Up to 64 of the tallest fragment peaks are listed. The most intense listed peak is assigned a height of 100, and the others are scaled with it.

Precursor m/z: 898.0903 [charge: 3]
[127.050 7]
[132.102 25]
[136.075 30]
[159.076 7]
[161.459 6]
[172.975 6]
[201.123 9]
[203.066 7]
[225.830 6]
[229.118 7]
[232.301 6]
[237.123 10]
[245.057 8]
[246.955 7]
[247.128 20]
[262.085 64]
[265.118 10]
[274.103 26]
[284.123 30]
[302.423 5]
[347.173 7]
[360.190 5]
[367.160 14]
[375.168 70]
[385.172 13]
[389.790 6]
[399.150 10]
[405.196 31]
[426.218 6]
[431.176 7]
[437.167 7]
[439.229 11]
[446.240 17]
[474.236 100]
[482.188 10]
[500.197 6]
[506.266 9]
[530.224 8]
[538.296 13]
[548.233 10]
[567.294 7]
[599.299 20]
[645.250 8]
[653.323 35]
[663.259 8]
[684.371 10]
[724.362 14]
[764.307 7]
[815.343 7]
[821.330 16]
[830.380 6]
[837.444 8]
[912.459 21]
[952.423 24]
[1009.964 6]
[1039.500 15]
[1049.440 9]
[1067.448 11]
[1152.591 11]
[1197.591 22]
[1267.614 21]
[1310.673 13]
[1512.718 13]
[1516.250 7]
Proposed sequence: NM(+15.99)IVPLGGNVDALSDIDPADTYTGDL
Confidence in the match: almost certain, 99%
Modified residues: oxidation on M2 | Calculated mass: 2691.2585 Da | Intensity explained: 70% | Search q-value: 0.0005 | Taxon: Nitrososphaera viennensis | Residues whose order the peaks leave open: N1-M2, P5-L6, G7-N9, V10-A12, S14-D15, P18-Y22, T23-G24
Identified fragments:
y_1	132.102
immonium Y	136.075
internal-TG	159.076
internal-LS	201.123
internal-SD	203.066
y_2-H2O	229.118
internal-TY-CO	237.123
b_2-NH3	245.057
y_2	247.128
b_2	262.085
internal-TY	265.118
internal-TGD	274.103
internal-DPA	284.123
a_3	347.173
b_3	375.168
internal-PADT	385.172
internal-DPAD	399.150
y_4	405.196
internal-SDID	431.176
internal-YTGD	437.167
internal-PLGGN	439.229
a_4	446.240
b_4	474.236
internal-PLGGNV	538.296
internal-PADTY	548.233
b_6	684.371
b_7-NH3	724.362
b_9	912.459
y_9	952.423
y_10-H2O	1049.440
y_10	1067.448
b_12	1197.591
b_13	1310.673
b_15	1512.718

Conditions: Sample from Nitrososphaera viennensis EN76. Experimental condition: strain: EN76; material: membrane protein complex (ammonia monooxygenase band); treatment: DSSO cross-linking; medium: freshwater medium with ammonium chloride and pyruvate, continuous culture; extract: DDM membrane extract, BN-PAGE band 7. Digestion protease: trypsin. The measurements used Q Exactive HF as the mass spectrometer and HCD for fragmentation.